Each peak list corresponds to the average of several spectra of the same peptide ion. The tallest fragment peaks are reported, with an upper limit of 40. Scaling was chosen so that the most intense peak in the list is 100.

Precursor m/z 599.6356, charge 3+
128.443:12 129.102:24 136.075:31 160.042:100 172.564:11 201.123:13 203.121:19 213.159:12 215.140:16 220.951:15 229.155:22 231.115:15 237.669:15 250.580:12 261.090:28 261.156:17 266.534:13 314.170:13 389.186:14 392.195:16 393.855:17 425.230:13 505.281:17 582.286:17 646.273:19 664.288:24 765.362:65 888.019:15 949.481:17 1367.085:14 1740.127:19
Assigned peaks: 129.102: y1-H2O, 261.156: y2, 392.195: y3, 505.281: y4, 646.273: b6-H2O, 664.288: b6, 765.362: y6, 949.481: y8
ID: QTFN[Deamidated]TAIAAIMELMNK (confidence 90%)
Calculated monoisotopic mass: 1795.8848 Da; Explained intensity: 30%; Bond coverage: 6 of 15; Source protein: Leucine--tRNA ligase (leuS, P07813); Position in protein: 720-735; Species: Escherichia coli

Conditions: Organism(s): Escherichia coli. Fragmentation method: HCD.